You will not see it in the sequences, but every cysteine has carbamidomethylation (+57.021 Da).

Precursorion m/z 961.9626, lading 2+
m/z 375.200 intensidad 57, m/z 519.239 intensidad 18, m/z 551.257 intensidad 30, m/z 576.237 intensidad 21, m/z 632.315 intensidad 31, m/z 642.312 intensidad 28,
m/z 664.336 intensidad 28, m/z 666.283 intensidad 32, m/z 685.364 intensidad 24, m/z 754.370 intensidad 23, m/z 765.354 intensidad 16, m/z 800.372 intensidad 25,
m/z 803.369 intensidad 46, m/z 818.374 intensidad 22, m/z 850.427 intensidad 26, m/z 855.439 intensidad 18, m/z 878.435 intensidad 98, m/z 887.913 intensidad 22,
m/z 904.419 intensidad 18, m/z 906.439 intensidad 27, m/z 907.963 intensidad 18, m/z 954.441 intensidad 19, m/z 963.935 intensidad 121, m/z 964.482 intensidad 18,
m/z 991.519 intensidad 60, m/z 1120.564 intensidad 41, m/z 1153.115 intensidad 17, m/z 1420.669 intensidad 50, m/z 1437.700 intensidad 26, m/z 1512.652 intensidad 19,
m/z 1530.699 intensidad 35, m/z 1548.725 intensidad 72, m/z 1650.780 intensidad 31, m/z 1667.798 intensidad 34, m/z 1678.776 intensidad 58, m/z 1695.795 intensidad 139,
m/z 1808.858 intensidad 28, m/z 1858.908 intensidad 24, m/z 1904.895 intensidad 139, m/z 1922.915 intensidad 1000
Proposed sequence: GVAALCIGGGM(ox)GVAMCVQR
Assignment confidence: 35%
Other possibilities: GVAALCIGGGMGVAM(ox)CVQR, 25%; NLLSCENSDQGARFRR, 15%
Peak identities (top candidate):
y16 1695.795
b7 685.364
y16-17 1678.776
p 1922.915

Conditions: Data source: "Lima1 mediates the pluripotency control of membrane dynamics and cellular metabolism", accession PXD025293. The sample under study is from Mus musculus. The sample was digested using trypsin. MS instrument: timsTOF Pro. Fragment peaks have been charge-reduced to 1+ wherever their charge could be determined.